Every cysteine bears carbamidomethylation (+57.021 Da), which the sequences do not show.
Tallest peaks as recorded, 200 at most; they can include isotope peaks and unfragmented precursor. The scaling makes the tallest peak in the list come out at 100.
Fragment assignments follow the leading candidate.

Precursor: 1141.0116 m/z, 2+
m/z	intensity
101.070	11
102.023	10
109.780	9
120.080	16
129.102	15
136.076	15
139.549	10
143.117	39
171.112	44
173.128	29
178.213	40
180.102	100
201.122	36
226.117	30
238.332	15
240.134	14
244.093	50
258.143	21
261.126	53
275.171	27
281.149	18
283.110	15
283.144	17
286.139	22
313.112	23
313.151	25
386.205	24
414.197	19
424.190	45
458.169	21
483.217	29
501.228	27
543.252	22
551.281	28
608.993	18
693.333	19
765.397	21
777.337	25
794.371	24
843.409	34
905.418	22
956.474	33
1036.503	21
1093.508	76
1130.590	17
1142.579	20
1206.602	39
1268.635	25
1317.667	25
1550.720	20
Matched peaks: 101.070 Imm-Q | 120.080 Imm-F | 129.102 y1-H2O | 136.076 Imm-Y | 258.143 y2-NH3 | 261.126 b2 | 275.171 y2 | 386.205 y3-H2O | 414.197 internal-DQLG | 424.190 b3 | 551.281 y4 | 777.337 y6-NH3 | 794.371 y6 | 1036.503 y8 | 1093.508 y9 | 1206.602 y10 | 1550.720 y13
Top hit: LM(ox)YFCTDQLGLEQDFEQK
Posterior probability: 0.99
Lower-ranked matches: -
Theoretical neutral mass: 2280.0079 Da
Mass error: +0.3 ppm
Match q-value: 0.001
Precursor neutral mass: 2280.009 Da
Order not fixed by the main ion series: L1-M2, F4-C5, T6-Q8, L11-E12, Q13-D14, F15-E16, Q17-K18

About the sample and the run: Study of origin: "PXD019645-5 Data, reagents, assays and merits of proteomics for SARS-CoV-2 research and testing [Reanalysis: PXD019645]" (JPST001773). enzyme=trypsin. Spectrometer: Orbitrap Fusion Lumos.